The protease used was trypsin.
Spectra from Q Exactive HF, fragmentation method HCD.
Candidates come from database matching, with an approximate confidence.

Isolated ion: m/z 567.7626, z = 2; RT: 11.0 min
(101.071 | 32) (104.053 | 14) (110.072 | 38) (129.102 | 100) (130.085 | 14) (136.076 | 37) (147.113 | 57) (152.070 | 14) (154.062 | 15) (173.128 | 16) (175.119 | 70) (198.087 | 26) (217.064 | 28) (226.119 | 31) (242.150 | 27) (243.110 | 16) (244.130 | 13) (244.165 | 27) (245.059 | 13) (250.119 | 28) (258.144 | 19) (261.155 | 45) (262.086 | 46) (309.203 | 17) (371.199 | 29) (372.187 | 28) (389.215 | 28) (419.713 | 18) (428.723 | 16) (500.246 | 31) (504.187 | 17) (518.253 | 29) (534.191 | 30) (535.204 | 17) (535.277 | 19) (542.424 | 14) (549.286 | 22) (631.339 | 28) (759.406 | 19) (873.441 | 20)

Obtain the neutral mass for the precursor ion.
Using (m/z − 1.00728) × 2, the mass is 1133.511 Da.

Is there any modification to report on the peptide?
Yes, it is modified: oxidation on M1.

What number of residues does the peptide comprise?
9 residues in total.

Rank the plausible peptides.
M[Oxidation]NNQLEQNK
Reliability: 0.99
Could also be: none found

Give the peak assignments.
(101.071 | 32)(immonium Q) (104.053 | 14)(immonium M) (110.072 | 38)(unknown) (129.102 | 100)(y1-H2O) (130.085 | 14)(y1-NH3) (136.076 | 37)(unknown) (147.113 | 57)(y1) (152.070 | 14)(unknown) (154.062 | 15)(unknown) (173.128 | 16)(unknown) (175.119 | 70)(unknown) (198.087 | 26)(b2-CH4SO) (217.064 | 28)(unknown) (226.119 | 31)(unknown) (242.150 | 27)(unknown) (243.110 | 16)(unknown) (244.130 | 13)(y2-NH3) (244.165 | 27)(unknown) (245.059 | 13)(b2-NH3) (250.119 | 28)(unknown) (258.144 | 19)(unknown) (261.155 | 45)(y2) (262.086 | 46)(b2) (309.203 | 17)(unknown) (371.199 | 29)(y6-H2O 2+) (372.187 | 28)(y3-NH3) (389.215 | 28)(y3) (419.713 | 18)(unknown) (428.723 | 16)(unknown) (500.246 | 31)(y4-H2O) (504.187 | 17)(b4) (518.253 | 29)(y4) (534.191 | 30)(unknown) (535.204 | 17)(unknown) (535.277 | 19)(unknown) (542.424 | 14)(unknown) (549.286 | 22)(unknown) (631.339 | 28)(y5) (759.406 | 19)(y6) (873.441 | 20)(y7)

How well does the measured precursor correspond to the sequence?
The expected m/z is 567.7640, making the error -2.5 ppm.

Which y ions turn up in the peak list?
y1, y2, y3, y4, y5, y6 and y7.